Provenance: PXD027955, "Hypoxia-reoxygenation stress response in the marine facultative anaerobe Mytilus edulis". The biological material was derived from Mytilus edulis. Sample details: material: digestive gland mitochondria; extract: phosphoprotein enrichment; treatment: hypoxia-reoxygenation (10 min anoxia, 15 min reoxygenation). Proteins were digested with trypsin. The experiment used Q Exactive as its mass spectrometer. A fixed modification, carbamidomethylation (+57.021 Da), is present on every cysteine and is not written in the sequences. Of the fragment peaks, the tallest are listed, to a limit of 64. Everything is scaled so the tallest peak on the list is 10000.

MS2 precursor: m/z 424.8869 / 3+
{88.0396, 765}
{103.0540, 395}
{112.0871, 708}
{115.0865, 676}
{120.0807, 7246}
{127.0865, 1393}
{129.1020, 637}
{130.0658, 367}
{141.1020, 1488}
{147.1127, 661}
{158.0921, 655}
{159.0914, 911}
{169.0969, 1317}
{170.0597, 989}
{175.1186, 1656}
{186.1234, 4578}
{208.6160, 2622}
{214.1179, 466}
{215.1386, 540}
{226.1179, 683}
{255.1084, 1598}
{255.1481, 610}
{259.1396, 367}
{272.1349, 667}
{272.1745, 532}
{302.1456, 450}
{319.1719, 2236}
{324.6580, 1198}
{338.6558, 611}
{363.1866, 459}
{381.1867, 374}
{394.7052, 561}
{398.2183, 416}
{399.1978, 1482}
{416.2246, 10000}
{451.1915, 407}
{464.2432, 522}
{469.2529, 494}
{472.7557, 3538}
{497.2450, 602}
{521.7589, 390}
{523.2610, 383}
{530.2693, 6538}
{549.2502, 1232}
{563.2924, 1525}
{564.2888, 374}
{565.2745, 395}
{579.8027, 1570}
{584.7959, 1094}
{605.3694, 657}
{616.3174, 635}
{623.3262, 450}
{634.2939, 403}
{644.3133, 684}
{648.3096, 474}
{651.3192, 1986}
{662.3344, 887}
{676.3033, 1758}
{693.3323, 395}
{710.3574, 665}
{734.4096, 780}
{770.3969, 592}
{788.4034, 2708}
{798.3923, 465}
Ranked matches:
#1 NVDRPQFPGSR 99%
Theoretical neutral mass: 1271.6371 Da
Mass error: +1.4 ppm
Share of listed intensity explained: 66%
Bond coverage: 8 of 10
Taxon: Mytilus edulis
Observed mass: 1271.639 Da
Specificity: one end was not made by the enzyme
Order not fixed by the main ion series: P5-Q6, G9-S10
Assigned peaks: 416.2246 = y4, 120.0807 = imm(F), 530.2693 = y9^2+, 186.1234 = a2, 472.7557 = y8^2+, 788.4034 = y7, 208.6160 = y4^2+, 319.1719 = y3, 175.1186 = y1, 579.8027 = y10^2+, 563.2924 = y5, 399.1978 = y4-NH3, 88.0396 = imm(D), 112.0871 = imm(R-NH3), 226.1179 = int. PQ, 272.1349 = int. DR, 710.3574 = b6, 158.0921 = y1-NH3, 497.2450 = b9-H2O^2+, 770.3969 = y7-H2O, 394.7052 = y7^2+, 464.2432 = y8-NH3^2+, 214.1179 = b2, 302.1456 = y3-NH3, 398.2183 = y4-H2O, 565.2745 = b5-NH3, 693.3323 = b6-NH3, 521.7589 = y9-NH3^2+, 564.2888 = b5-H2O